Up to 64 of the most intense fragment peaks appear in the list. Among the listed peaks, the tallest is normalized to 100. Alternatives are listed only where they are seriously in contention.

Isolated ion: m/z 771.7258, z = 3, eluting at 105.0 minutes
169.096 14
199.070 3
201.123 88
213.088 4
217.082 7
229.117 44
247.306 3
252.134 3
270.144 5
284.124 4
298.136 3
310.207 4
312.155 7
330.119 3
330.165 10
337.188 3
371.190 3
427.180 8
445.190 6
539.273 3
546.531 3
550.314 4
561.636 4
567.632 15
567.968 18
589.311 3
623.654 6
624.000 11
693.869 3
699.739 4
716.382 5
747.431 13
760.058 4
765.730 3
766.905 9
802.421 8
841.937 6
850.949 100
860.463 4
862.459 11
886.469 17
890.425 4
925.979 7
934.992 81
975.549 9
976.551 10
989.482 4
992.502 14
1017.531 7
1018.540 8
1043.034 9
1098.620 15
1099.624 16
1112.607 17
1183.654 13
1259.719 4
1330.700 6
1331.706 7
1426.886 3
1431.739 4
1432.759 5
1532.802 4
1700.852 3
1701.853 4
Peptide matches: {"DLTDPAPATTFAHLDATTVLSR": 0.99}
PTMs: none
Explained intensity: 77%
Bonds covered: 14 of 21
Order not shown by the fragments: D1-L2, A16-R22
Ion assignments: 850.949 (y16^2) | 201.123 (a2) | 934.992 (y18^2) | 229.117 (b2) | 886.469 (y17^2) | 1112.607 (y10) | 169.096 (internal PA) | 992.502 (y19^2) | 747.431 (y7) | 1183.654 (y11) | 862.459 (y8) | 330.165 (b3) | 976.551 (y9+i) | 975.549 (y9) | 766.905 (y14^2) | 1043.034 (y20^2) | 802.421 (y15^2) | 427.180 (b4-H2O) | 312.155 (b3-H2O) | 217.082 (internal TD) | 925.979 (y18-H2O^2) | 1331.706 (y12+i) | 1330.700 (y12) | 445.190 (b4) | 841.937 (y16-H2O^2) | 716.382 (y13^2) | 270.144 (internal PAT) | 284.124 (internal DPA) | 1431.739 (y13) | 1532.802 (y14) | 213.088 (internal DP) | 337.188 (internal PAPA) | 765.730 (p-H2O^3) | 199.070 (internal TD-H2O) | 252.134 (internal PAT-H2O) | 371.190 (internal PATT)

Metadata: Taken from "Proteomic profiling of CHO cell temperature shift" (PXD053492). Organism: Cricetulus griseus. Recorded for this sample: strain: CHO-K1 (monoclonal antibody producing); material: cells; medium: SFM-II; treatment: temperature shift to 31 °C. The protease here was trypsin. MS instrument: Orbitrap Eclipse | fragmentation: HCD.